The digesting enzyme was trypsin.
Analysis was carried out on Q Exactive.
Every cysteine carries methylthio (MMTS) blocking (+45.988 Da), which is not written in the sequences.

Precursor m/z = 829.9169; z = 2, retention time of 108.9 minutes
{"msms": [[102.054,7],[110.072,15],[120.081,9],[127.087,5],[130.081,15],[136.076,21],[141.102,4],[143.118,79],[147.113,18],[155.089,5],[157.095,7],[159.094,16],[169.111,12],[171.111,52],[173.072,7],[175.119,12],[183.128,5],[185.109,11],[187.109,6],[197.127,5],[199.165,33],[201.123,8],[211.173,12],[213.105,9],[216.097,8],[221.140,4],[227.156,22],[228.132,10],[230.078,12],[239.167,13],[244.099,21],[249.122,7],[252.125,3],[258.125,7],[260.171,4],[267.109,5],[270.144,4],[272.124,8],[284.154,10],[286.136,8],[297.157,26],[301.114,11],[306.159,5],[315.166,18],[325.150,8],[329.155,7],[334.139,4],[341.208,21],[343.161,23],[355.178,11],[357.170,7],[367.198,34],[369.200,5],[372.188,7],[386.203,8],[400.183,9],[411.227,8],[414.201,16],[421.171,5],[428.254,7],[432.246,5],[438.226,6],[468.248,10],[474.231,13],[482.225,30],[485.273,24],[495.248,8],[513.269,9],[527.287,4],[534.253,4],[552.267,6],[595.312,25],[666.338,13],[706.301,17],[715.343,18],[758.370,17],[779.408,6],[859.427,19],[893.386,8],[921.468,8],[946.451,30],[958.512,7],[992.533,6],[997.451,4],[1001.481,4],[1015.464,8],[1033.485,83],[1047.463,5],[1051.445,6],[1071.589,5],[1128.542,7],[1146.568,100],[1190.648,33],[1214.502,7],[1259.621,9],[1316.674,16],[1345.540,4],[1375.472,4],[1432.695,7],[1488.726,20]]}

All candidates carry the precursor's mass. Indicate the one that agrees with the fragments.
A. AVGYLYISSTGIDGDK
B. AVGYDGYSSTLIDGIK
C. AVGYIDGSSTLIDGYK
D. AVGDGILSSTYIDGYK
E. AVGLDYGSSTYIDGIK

D, peptide AVGDGILSSTYIDGYK.

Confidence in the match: high, 99%
Fragment assignments:
136.08	imm Y
143.12	a2
147.11	y1
171.11	b2
201.12	internal LS
228.13	b3
230.08	internal GDG
272.12	internal VGD
315.17	a4
325.15	b4-H2O
343.16	b4
367.20	y3
372.19	a5
400.18	b5
482.23	y4
485.27	a6
513.27	b6
595.31	y5
758.37	y6
859.43	y7
946.45	y8
1015.46	y9-H2O
1033.49	y9
1146.57	y10
1316.67	y12
1488.73	y14